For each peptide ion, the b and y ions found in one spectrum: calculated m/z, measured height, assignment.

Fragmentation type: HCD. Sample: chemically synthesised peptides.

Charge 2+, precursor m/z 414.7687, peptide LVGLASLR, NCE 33
175.119;10 = y_1
213.160;9 = b_2
270.181;6 = b_3
288.203;2 = y_2
375.235;4 = y_3
446.272;15 = y_4
559.356;5 = y_5
616.378;100 = y_6
715.446;14 = y_7

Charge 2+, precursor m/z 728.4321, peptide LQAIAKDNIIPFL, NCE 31
242.150;17 = b_2
279.170;22 = y_2
313.187;16 = b_3
376.223;100 = y_3
426.271;5 = b_4
427.740;2 = b_8^2
484.282;2 = b_9^2
489.307;4 = y_4
497.308;3 = b_5
625.403;3 = b_6
740.430;2 = b_7
854.473;6 = b_8
967.557;16 = b_9
1030.593;2 = y_9
1080.641;21 = b_10
1214.714;2 = y_11

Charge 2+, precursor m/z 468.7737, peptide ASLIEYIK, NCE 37
147.113;88 = y_1
159.076;49 = b_2
260.197;84 = y_2
272.160;5 = b_3
333.197;2 = y_5^2
389.739;1 = y_6^2
423.260;80 = y_3
433.255;1 = y_7^2
552.303;92 = y_4
665.387;100 = y_5
778.471;28 = y_6
865.503;15 = y_7

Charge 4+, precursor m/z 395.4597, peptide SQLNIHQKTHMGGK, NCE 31
131.081;4 = y_3^2
147.113;39 = y_1
196.602;2 = y_4^2
204.134;15 = y_2
216.098;48 = b_2
261.156;41 = y_3
265.131;65 = y_5^2
315.655;11 = y_6^2
341.843;16 = y_9^3
347.188;7 = b_6^2
379.538;59 = y_10^3
379.703;32 = y_7^2
392.196;50 = y_4
396.548;8 = b_10^3
411.217;2 = b_7^2
417.552;33 = y_11^3
443.225;8 = b_4
443.732;49 = y_8^2
455.247;41 = y_12^3
497.933;7 = y_13^3
512.261;100 = y_9^2
529.255;28 = y_5
568.803;26 = y_10^2
625.825;44 = y_11^2
630.303;24 = y_6
682.367;3 = y_12^2
688.349;3 = b_12^2
758.398;18 = y_7
886.456;14 = y_8
1023.515;6 = y_9

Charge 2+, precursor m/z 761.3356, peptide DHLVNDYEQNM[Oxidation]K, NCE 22
147.113;4 = y_1
253.093;83 = b_2
294.148;4 = y_2
366.177;88 = b_3
408.191;13 = y_3
465.246;75 = b_4
536.250;19 = y_4
579.289;13 = b_5
665.292;13 = y_5
688.283;6 = b_11^2
694.315;31 = b_6
703.822;40 = y_11^2
828.356;35 = y_6
857.379;4 = b_7
943.383;21 = y_7
986.421;13 = b_8
1057.426;100 = y_8
1114.480;12 = b_9
1156.494;79 = y_9
1228.523;4 = b_10
1269.578;58 = y_10
1375.558;4 = b_11

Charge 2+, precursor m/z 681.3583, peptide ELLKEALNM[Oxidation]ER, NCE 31
175.119;15 = y_1
243.134;77 = b_2
304.162;5 = y_2
356.218;13 = b_3
451.197;4 = y_3
484.313;4 = b_4
503.753;53 = y_8^2
560.295;45 = y_9^2
565.240;21 = y_4
613.356;15 = b_5
616.837;15 = y_10^2
678.324;26 = y_5
684.393;7 = b_6
749.361;63 = y_6
797.477;3 = b_7
878.404;100 = y_7
1006.499;50 = y_8
1119.583;14 = y_9

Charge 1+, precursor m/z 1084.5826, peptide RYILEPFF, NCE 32
313.155;13 = y_2
320.172;7 = b_2
410.207;28 = y_3
433.256;8 = b_3
546.340;12 = b_4
675.382;100 = b_5
919.504;14 = b_7

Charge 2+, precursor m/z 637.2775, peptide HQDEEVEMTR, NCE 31
175.119;11 = y_1
266.125;45 = b_2
276.167;4 = y_2
381.152;6 = b_3
407.207;14 = y_3
510.194;4 = b_4
536.250;13 = y_4
568.748;5 = y_9^2
635.318;17 = y_5
639.237;6 = b_5
738.305;3 = b_6
764.361;15 = y_6
867.348;7 = b_7
893.403;30 = y_7
998.388;3 = b_8
1008.430;100 = y_8
1136.489;64 = y_9

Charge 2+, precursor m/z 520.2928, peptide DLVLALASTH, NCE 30
156.077;26 = y_1
229.118;100 = b_2
257.124;26 = y_2
300.161;3 = y_6^2
328.187;54 = b_3
344.156;23 = y_3
356.703;2 = y_7^2
406.237;2 = y_8^2
415.194;29 = y_4
441.271;8 = b_4
512.308;8 = b_5
528.278;37 = y_5
599.315;62 = y_6
712.399;74 = y_7
811.467;20 = y_8

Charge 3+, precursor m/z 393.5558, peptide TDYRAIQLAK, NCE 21
147.113;6 = y_1
217.082;13 = b_2
218.150;5 = y_2
304.145;1 = b_5^2
331.234;6 = y_3
360.687;1 = b_6^2
400.261;4 = y_7^2
424.717;3 = b_7^2
459.293;9 = y_4
481.793;100 = y_8^2
539.306;86 = y_9^2
607.283;4 = b_5
643.414;2 = y_6
720.367;2 = b_6
848.426;2 = b_7

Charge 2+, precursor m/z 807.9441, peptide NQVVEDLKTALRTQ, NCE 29
147.076;76 = y_1
243.109;100 = b_2
342.177;68 = b_3
404.225;8 = y_3
441.246;12 = b_4
588.346;21 = y_5
686.893;20 = y_12^2
689.394;39 = y_6
817.489;22 = y_7
926.494;11 = b_8
930.573;21 = y_8
1045.600;31 = y_9
1174.643;53 = y_10
1273.711;58 = y_11
1372.779;22 = y_12